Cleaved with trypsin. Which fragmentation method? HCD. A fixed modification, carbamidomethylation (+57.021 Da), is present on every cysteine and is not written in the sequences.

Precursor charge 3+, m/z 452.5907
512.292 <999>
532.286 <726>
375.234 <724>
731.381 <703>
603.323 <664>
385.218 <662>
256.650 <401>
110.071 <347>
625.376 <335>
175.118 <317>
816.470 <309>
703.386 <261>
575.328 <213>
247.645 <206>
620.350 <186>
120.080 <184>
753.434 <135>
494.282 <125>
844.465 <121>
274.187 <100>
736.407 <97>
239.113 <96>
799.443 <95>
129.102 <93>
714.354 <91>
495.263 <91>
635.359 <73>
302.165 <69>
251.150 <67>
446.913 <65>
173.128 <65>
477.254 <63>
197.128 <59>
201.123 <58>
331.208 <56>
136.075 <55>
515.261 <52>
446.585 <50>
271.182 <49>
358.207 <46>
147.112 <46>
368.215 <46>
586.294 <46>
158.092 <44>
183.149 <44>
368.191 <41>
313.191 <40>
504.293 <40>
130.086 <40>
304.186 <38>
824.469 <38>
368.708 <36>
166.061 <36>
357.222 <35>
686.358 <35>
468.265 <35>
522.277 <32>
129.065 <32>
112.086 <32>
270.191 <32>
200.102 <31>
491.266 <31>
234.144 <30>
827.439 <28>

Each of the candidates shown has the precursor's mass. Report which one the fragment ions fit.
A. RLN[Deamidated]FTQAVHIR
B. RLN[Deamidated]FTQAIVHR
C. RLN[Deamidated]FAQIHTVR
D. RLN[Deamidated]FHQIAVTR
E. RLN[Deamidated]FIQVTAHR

Final answer: C, RLN[Deamidated]FAQIHTVR.

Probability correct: 99%
Annotated peaks: {"110.07": "immonium H", "112.09": "immonium R-NH3", "120.08": "immonium F", "158.09": "y1-NH3", "173.13": "int. TV-CO", "175.12": "y1", "200.10": "int. AQ", "201.12": "int. TV", "239.11": "int. HT", "247.65": "y4-H2O++", "251.15": "int. IH", "256.65": "y4++", "270.19": "b2", "274.19": "y2", "302.17": "b5++", "304.19": "y5-H2O++", "313.19": "y5++", "357.22": "a3", "358.21": "y3-NH3", "368.19": "b3-NH3", "368.22": "y6-H2O++", "368.71": "y6-NH3++", "375.23": "y3", "385.22": "b3", "446.59": "precursor-H2O+++", "446.91": "precursor-NH3+++", "491.27": "b8++", "494.28": "y4-H2O", "495.26": "y4-NH3", "504.29": "a4", "512.29": "y4", "515.26": "b4-NH3", "532.29": "b4", "575.33": "a5", "586.29": "b5-NH3", "603.32": "b5", "625.38": "y5", "703.39": "a6", "714.35": "b6-NH3", "731.38": "b6", "736.41": "y6-NH3", "753.43": "y6", "816.47": "a7", "824.47": "y7", "827.44": "b7-NH3", "844.47": "b7"}